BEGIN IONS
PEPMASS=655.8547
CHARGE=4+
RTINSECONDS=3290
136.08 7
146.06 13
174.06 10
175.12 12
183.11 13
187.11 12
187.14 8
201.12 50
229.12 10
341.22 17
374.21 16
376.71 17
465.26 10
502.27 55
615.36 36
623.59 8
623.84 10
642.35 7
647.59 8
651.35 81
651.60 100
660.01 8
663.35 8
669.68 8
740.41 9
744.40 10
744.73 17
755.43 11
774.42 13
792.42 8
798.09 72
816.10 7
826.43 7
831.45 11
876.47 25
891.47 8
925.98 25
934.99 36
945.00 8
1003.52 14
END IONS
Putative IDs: {"EVAALRSQ(deam)LEEGREVLSHLQAQR": "75%"}
Ion assignments: 175.12: y1 | 201.12: a2 | 229.12: b2 | 374.21: y3 | 376.71: y6++ | 465.26: y12+++ | 502.27: y4 | 615.36: y5 | 623.59: y22++++ | 623.84: y22++++ iso1 | 651.35: precursor-H2O++++ | 651.60: precursor-NH3++++ | 774.42: y20+++ | 798.09: y21+++ | 816.10: b22+++ | 826.43: y14++ | 891.47: b16++ | 925.98: b17-H2O++ | 934.99: b17++ | 1003.52: b18++

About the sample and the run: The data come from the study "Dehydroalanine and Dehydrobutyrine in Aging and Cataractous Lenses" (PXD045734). Derived from Homo sapiens. Sample details: material: lens fiber cells; extract: urea-insoluble fraction; lens region: cortex. Cleavage enzyme: trypsin. Spectra were acquired by HCD fragmentation; the instrument was Q Exactive.